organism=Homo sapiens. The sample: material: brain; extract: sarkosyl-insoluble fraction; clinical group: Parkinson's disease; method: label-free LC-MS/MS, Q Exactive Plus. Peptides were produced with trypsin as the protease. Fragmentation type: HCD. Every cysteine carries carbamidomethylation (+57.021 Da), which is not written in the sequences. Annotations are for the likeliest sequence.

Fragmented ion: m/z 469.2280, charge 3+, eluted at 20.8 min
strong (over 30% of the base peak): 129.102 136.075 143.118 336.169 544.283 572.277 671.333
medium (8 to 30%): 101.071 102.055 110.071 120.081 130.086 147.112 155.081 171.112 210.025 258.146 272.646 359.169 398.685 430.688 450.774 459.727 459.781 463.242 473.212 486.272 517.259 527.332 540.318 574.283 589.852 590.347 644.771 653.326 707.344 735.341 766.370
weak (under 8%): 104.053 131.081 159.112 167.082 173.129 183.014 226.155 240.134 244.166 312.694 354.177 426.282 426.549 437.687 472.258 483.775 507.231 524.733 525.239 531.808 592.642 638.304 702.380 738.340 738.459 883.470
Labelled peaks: 102.055: Imm-E | 129.102: y1-H2O | 130.086: y1-NH3 | 136.075: Imm-Y | 147.112: y1 | 155.081: PG internal | 258.146: y2-H2O | 336.169: y7^2 | 359.169: b3 | 473.212: b5 | 517.259: y5 | 544.283: a6 | 572.277: b6 | 574.283: y6 | 653.326: y7-H2O | 671.333: y7 | 707.344: a7 | 735.341: b7
Sequences that fit:
1. SRN[+0.9840]GGVYPGPSGEK - very likely
Modified residues: deamidation on N3 | Elemental formula: C59H92N18O22 | Monoisotopic mass: 1404.6634 Da | Matched intensity: 55% | Cleavages seen: 7 of 13 | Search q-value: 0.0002 | From protein: Potassium voltage-gated channel subfamily KQT member 2 (KCNQ2, O43526) | Residues: 5-18 | Order not shown by the fragments: S1-N3, P10-E13